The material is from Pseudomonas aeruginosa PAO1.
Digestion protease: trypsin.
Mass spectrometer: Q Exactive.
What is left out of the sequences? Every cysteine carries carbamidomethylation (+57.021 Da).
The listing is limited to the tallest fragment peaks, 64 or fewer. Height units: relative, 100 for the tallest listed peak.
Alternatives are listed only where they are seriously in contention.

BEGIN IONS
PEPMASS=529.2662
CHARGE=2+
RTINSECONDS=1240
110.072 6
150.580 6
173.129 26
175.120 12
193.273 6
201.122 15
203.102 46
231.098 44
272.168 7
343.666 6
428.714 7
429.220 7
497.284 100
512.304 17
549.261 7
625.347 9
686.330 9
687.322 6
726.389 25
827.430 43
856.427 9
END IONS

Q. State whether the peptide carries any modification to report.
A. Negative.

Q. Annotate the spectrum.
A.
  175.120 y1
  203.102 a2
  231.098 b2
  272.168 y2
  497.284 y4
  625.347 y5
  726.389 y6
  827.430 y7

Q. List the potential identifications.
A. TETTQPQPR (near certain)